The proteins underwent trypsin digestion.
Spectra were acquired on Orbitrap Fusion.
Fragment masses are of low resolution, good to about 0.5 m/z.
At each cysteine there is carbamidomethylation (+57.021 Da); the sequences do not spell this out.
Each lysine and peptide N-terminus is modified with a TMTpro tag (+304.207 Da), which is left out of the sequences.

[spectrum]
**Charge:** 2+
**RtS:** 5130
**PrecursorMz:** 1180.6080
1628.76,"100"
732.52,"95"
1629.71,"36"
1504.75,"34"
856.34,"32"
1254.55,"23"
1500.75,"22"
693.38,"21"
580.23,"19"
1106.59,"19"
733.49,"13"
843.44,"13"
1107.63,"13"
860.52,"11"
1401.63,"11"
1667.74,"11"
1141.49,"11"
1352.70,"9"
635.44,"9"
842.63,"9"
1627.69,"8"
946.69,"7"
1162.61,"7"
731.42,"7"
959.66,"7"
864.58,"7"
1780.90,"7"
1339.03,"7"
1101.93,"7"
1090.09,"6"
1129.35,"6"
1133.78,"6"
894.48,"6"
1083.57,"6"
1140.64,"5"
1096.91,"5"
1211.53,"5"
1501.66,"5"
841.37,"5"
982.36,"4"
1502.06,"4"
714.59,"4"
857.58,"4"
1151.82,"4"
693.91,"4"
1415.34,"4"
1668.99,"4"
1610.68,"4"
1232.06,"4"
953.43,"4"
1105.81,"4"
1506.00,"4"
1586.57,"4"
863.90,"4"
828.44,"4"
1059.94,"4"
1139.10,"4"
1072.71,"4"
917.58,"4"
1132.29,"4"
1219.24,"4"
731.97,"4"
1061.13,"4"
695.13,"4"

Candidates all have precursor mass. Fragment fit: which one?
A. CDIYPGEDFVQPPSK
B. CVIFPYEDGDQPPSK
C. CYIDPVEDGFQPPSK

Candidate A, CDIYPGEDFVQPPSK.

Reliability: 0.99
Annotation: 635.44 (y(3)), 732.52 (y(4)), 860.52 (y(5)), 959.66 (y(6)), 1106.59 (y(7)), 1504.75 (y(11)), 1667.74 (y(12)), 1780.90 (y(13)), 580.23 (b(2)), 693.38 (b(3)), 856.34 (b(4)), 953.43 (b(5)), 1254.55 (b(8)), 1401.63 (b(9)), 1500.75 (b(10)), 1628.76 (b(11)), 843.44 (y(5)-NH3), 1610.68 (b(11)-H2O), 828.44 (a(4)), 733.49 (y(4) isotope), 1107.63 (y(7) isotope), 1501.66 (b(10) isotope), 1629.71 (b(11) isotope)